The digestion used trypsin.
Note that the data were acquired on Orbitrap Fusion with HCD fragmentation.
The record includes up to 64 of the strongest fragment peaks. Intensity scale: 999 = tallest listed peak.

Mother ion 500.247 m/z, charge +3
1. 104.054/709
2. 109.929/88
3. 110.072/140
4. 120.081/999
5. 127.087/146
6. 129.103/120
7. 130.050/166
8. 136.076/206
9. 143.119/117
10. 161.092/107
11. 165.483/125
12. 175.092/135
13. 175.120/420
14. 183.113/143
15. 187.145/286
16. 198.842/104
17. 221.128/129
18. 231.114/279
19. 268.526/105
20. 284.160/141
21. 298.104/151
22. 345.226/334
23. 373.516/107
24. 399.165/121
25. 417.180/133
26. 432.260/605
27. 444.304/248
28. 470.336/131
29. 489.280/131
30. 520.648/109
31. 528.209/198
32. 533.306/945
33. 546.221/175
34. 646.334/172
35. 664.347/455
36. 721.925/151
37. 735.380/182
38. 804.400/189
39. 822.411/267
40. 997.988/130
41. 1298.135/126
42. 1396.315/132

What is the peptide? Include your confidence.
- EGEFTLSAMTSGIR (prob. 99%)

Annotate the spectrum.
mz,ion
175.120,y1 +R
345.226,y3 +GI
432.260,y4 +S
533.306,y5 +T
664.347,y6 +M
735.380,y7 +A
822.411,y8 +S
646.334,y6-H2O
804.400,y8-H2O
298.104,b3-H2O
546.221,b5-H2O
104.054,imm. M
120.081,imm. F

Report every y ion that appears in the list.
y1, y3, y4, y5, y6, y7 and y8.

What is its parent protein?
Myosin phosphatase Rho-interacting protein (MPRIP, Q6WCQ1), residues 458 to 471.

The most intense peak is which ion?
That's imm. F at m/z 120.081, in other words the immonium ion of phenylalanine.

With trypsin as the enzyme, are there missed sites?
Zero missed sites.